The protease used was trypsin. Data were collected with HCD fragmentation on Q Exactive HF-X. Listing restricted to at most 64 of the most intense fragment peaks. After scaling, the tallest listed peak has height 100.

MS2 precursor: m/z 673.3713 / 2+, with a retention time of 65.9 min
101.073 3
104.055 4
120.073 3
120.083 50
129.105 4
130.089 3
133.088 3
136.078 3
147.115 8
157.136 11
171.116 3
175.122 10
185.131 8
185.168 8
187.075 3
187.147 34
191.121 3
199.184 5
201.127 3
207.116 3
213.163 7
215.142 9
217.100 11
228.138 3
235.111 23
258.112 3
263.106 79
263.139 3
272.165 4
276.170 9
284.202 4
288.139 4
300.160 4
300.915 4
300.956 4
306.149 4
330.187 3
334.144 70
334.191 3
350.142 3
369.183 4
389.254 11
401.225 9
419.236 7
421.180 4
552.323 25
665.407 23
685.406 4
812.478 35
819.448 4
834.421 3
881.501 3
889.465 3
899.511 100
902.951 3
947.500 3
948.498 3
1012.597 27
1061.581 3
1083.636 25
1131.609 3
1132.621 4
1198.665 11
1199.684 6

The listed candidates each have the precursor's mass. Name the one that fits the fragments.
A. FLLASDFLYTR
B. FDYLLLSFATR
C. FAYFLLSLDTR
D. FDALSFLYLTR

Answer: D, FDALSFLYLTR. How many b and y ions match? 4 for A, 5 for B, 3 for C and 12 for D.

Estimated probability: 0.99
Matched peaks: {"175.122": "y1", "276.170": "y2", "389.254": "y3", "552.323": "y4", "665.407": "y5", "812.478": "y6", "899.511": "y7", "1012.597": "y8", "1083.636": "y9", "1198.665": "y10", "263.106": "b2", "334.144": "b3", "881.501": "y7-H2O", "235.111": "a2", "306.149": "a3", "157.136": "int. AL-CO", "185.131": "int. AL", "187.075": "int. DA", "187.147": "int. LT-CO", "201.127": "int. LS", "215.142": "int. LT", "272.165": "int. ALS", "300.160": "int. DAL", "419.236": "int. ALSF", "120.083": "Imm-F", "136.078": "Imm-Y"}